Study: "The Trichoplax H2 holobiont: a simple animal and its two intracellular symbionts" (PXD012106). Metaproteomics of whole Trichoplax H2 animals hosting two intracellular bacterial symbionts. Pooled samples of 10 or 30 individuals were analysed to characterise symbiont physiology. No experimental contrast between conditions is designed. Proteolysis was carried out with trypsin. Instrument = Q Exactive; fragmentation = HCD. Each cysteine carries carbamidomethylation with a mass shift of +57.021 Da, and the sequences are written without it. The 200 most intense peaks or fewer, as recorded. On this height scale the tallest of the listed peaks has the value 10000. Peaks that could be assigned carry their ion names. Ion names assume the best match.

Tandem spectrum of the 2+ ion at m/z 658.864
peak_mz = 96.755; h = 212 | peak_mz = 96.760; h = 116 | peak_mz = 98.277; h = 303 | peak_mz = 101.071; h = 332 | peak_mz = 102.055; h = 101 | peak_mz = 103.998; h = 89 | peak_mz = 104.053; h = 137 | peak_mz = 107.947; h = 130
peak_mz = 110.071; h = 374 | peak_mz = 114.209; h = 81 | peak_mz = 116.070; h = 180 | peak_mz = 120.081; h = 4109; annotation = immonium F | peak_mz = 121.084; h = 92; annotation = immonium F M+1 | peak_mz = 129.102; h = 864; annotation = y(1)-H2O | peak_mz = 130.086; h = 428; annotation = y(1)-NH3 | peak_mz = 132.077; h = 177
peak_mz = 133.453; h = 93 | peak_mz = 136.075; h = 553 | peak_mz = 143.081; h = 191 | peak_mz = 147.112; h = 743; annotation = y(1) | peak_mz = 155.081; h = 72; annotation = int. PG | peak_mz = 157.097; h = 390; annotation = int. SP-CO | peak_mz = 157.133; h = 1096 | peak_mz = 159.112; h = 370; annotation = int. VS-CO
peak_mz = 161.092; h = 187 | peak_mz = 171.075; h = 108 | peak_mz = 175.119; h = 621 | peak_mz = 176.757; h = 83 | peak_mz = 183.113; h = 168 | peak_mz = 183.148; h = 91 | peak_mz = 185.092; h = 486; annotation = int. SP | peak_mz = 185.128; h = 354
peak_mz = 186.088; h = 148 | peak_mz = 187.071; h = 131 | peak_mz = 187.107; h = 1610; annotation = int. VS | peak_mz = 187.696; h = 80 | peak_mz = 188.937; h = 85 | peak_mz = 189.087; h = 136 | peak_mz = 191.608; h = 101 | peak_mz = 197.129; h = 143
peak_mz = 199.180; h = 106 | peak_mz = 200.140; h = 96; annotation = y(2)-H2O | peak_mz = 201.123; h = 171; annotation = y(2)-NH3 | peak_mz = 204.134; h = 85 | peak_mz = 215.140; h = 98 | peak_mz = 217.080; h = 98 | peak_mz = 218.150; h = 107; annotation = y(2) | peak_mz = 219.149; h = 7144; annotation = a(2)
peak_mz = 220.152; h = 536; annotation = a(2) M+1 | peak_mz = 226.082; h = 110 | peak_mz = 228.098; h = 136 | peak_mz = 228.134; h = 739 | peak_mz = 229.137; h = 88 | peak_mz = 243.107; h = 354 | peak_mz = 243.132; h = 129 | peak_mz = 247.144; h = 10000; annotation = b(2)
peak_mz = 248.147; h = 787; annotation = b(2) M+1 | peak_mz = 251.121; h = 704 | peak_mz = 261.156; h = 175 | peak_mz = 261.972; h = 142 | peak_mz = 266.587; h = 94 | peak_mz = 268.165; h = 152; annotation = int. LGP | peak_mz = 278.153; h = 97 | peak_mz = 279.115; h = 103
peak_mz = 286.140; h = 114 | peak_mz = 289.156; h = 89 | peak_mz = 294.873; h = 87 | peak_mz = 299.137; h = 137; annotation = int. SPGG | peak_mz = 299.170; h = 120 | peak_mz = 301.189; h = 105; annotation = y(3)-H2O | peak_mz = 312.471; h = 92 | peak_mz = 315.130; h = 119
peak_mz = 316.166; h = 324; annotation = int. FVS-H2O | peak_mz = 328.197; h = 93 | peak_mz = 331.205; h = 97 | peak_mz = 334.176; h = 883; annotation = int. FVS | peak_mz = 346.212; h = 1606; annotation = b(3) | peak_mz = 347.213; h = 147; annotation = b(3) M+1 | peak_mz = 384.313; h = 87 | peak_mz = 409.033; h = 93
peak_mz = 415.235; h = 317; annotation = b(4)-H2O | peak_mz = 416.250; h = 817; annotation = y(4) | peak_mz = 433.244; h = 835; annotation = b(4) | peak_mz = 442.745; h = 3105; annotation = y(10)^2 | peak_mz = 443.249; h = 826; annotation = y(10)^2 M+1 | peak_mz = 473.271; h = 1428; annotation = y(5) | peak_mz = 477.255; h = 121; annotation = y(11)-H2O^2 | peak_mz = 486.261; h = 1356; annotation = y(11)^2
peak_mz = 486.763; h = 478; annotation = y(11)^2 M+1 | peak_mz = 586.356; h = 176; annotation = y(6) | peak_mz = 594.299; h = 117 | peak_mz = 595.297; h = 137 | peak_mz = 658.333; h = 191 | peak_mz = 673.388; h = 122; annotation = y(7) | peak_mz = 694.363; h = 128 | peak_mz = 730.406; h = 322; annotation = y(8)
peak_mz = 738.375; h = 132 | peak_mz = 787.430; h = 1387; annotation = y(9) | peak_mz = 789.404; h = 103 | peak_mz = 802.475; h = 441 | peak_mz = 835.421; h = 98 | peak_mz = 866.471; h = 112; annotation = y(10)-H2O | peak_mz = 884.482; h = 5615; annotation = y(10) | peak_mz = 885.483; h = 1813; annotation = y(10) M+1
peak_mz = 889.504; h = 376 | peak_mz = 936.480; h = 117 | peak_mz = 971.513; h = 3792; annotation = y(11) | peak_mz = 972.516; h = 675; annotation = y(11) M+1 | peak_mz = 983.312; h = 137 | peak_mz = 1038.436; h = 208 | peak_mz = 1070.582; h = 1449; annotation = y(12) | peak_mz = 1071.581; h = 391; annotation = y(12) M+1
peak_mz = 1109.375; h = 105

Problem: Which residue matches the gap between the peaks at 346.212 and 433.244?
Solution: Between the peaks lies a gap of 87.032, matching serine (S), for which the residue mass is 87.032.

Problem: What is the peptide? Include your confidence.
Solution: VFVSPGGSLGPTAK
Estimated confidence: high, 99%

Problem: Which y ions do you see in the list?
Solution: y1, y2, y4, y5, y6, y7, y8, y9, y10, y11 and y12.

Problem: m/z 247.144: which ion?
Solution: The peak at m/z 247.144 comes from b(2), that is, the first 2 residues (VF), charge 1+.

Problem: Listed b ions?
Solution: b2, b3 and b4.

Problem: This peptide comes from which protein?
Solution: Spondin domain-containing protein (TRIADDRAFT_52700, B3RJW4, Trichoplax adhaerens), residues 153 to 166.